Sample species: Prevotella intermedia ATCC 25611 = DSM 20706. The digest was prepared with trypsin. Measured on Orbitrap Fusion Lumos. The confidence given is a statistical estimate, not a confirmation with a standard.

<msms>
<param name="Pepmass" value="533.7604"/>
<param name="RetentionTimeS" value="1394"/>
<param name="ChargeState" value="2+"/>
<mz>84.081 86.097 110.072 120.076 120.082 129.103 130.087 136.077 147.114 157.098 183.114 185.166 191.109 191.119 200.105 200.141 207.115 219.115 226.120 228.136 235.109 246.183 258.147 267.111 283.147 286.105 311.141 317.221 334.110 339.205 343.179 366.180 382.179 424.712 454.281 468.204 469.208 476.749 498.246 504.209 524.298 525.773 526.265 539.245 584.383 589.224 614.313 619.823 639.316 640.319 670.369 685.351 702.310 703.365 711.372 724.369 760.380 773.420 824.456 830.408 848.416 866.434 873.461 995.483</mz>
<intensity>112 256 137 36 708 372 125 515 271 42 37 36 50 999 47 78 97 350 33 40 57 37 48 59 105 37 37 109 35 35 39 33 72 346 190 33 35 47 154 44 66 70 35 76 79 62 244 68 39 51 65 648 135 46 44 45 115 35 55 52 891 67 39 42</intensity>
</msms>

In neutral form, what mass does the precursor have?
1065.506 Da, i.e. (m/z − 1.00728) × 2.

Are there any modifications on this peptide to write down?
Yes, record carbamidomethylation on C5.

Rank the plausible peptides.
AFYAC[Carbamidomethyl]HGLK
Reliability: 0.99

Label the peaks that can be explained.
- 147.114: y(1)
- 317.221: y(3)
- 454.281: y(4)
- 614.313: y(5)
- 685.351: y(6)
- 343.179: y(6)++
- 848.416: y(7)
- 424.712: y(7)++
- 995.483: y(8)
- 498.246: y(8)++
- 219.115: b(2)
- 382.179: b(3)
- 129.103: y(1)-H2O
- 130.087: y(1)-NH3
- 191.119: a(2)
- 207.115: internal-YA-CO
- 235.109: internal-YA
- 283.147: internal-FY-CO
- 311.141: internal-FY
- 468.204: internal-C[Carbamidomethyl]HGL
- 84.081: imm. K-NH3
- 86.097: imm. L/I
- 110.072: imm. H
- 120.082: imm. F
- 136.077: imm. Y

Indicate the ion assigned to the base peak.
m/z 191.119 is assigned as a(2), that is, the first 2 residues (AF), charge 1+, minus CO.

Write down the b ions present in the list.
b2 and b3.

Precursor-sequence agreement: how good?
By calculation the m/z is 533.7606, which means an error of -0.3 ppm.

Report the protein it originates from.
Choline-binding protein (CTM46_02040, A0A2D3LI93), residues 401 to 409; number of other genes with the same peptide: 11.